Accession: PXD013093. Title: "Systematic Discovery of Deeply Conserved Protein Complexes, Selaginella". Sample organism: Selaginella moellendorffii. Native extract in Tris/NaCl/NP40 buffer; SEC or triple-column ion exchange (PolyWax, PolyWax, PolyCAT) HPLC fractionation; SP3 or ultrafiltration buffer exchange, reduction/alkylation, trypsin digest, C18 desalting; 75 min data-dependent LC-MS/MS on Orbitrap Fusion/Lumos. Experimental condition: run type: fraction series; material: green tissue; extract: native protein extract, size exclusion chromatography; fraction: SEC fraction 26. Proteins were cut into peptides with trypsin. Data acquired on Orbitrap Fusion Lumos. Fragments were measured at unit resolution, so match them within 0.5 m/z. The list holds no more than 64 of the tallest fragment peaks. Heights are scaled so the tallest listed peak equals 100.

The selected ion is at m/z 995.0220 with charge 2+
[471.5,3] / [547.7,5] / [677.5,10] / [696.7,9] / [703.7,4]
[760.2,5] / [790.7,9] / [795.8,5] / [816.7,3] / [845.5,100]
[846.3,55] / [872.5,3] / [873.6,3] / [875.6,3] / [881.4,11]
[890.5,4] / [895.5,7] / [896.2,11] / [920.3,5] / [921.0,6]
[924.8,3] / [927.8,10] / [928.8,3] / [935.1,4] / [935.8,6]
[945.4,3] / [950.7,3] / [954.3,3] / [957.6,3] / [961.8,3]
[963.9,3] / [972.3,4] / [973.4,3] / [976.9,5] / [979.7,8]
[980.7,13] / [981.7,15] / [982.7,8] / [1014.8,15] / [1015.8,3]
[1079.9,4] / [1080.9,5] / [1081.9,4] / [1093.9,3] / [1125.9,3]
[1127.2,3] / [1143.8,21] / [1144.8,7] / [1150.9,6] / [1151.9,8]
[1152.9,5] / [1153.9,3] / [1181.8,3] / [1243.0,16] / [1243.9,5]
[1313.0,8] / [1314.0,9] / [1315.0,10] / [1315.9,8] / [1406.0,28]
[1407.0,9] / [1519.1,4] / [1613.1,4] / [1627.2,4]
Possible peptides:
1. LDELIYVESHLSNISTR, probability 0.99
Modified residues: none | Precursor error: +4.0 ppm | Intensity explained: 33% | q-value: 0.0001 | Measured neutral mass: 1988.029 Da | Residues the ladder does not order: L1-D2, S12-I14, S15-R17
Assigned peaks:
1406.0 → y12
1143.8 → y10
1243.0 → y11
1014.8 → y9
881.4 → y15(2+)
927.8 → y8
677.5 → y6
1407.0 → y12 isotope
790.7 → y7
1313.0 → b11
1144.8 → y10 isotope
760.2 → y13(2+)
1243.9 → y11 isotope
703.7 → y12(2+)
1627.2 → b14
1519.1 → y13
816.7 → y14(2+)
471.5 → b4
957.6 → b8-H2O
1125.9 → y10-H2O
1015.8 → y9 isotope
1181.8 → b10-H2O
928.8 → y8 isotope